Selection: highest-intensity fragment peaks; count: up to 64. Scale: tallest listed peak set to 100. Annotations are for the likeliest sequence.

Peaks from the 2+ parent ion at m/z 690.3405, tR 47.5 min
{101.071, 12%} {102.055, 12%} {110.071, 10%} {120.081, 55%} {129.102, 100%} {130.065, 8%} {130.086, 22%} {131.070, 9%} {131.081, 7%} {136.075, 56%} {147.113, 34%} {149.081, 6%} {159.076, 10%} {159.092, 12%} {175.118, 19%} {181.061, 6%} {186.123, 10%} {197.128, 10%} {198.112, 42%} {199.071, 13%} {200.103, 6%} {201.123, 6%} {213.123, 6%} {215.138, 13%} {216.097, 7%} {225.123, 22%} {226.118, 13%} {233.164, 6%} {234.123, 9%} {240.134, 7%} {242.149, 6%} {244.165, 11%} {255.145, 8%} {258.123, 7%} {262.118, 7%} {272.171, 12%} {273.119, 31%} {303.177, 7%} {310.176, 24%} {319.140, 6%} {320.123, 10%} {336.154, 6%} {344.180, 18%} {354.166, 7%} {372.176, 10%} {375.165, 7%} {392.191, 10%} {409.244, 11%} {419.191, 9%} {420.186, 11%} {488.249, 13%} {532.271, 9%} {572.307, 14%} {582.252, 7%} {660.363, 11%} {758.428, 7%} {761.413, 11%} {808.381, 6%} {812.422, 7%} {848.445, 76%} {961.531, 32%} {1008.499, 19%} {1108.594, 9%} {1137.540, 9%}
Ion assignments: 147.113 is y1; 310.176 is y2; 409.244 is y3; 572.307 is y4; 1008.499 is y8; 1137.540 is y9; 372.176 is b2; 129.102 is y1-H2O; 130.086 is y1-NH3; 354.166 is b2-H2O; 215.138 is a1; 344.180 is a2; 102.055 is Imm-E; 136.075 is Imm-Y
First choice: K[Glutaryl]ESYSVYVYK (0.90)
Mods: glutarylation on K1
Molecular formula: C65H94N12O21
Monoisotopic mass: 1378.6656 Da
Mass error: +0.6 ppm
Intensity explained: 35%
Bond coverage: 6 of 9
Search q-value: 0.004
Neutral mass: 1378.666 Da
Order not shown by the fragments: S3-V6

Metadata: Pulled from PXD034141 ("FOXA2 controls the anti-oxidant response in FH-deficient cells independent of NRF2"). The sample originates from Mus musculus. The sample: strain: Fh1fl/fl cell line; material: cells; genotype: wild type (Fh1 floxed); time: 48 hours culture; extract: RIME immunoprecipitation, on-bead tryptic digest. The proteins underwent trypsin digestion. The peptide ions were fragmented by HCD; the mass spectrometer was Q Exactive HF.